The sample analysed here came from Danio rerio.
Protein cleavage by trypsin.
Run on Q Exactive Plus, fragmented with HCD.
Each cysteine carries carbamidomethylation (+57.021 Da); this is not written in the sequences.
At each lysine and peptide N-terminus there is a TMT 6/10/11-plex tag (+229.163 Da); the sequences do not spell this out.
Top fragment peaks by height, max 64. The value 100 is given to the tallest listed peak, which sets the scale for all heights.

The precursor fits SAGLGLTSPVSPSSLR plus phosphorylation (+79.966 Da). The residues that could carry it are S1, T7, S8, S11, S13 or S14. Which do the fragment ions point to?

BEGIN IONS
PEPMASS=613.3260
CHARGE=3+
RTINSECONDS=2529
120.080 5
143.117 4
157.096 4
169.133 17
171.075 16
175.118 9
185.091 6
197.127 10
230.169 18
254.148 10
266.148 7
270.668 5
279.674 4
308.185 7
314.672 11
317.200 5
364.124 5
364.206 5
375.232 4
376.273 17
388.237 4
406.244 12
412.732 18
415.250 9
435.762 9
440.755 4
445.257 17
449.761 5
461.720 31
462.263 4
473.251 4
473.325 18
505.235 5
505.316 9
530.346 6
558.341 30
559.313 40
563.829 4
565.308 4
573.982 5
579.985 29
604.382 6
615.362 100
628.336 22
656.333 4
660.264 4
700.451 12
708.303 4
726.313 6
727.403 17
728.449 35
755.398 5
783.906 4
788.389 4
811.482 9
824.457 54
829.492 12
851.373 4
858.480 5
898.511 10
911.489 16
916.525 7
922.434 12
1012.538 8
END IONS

The position is S11, as in SAGLGLTSPVS(ph)PSSLR. Compatible with y4 at 462.263 and y5 at 559.313: S11. Not compatible: S13. S11 accounts for y8 2+ at 461.720, b8 at 916.525 and y8 at 922.434, which S8 cannot do. Localization to S11 is in line with y3 at 375.232, y4 at 462.263 and y5 at 559.313; localization to S14 is not.

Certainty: 0.99
Peak labels:
- 615.362: b5
- 824.457: y8-H3PO4
- 559.313: y5
- 728.449: b6
- 461.720: y8 2+
- 558.341: b4
- 628.336: y6-H3PO4
- 230.169: intact tag
- 412.732: y8-H3PO4 2+
- 727.403: y7-H3PO4
- 445.257: b3
- 169.133: PV-CO internal
- 911.489: y9-H3PO4
- 700.451: a6
- 829.492: b7
- 922.434: y8
- 314.672: y6-H3PO4 2+
- 898.511: b8-H2O
- 197.127: PV internal
- 811.482: b7-H2O
- 175.118: y1
- 1012.538: y10-H3PO4
- 916.525: b8
- 726.313: y6
- 185.091: SP internal
- 530.346: a4
- 505.235: y9 2+
- 317.200: b1
- 364.124: PVS(ph) internal
- 364.206: y7-H3PO4 2+
- 388.237: b2
- 462.263: y4
- 157.096: SP-CO internal
- 708.303: y6-H2O
- 375.232: y3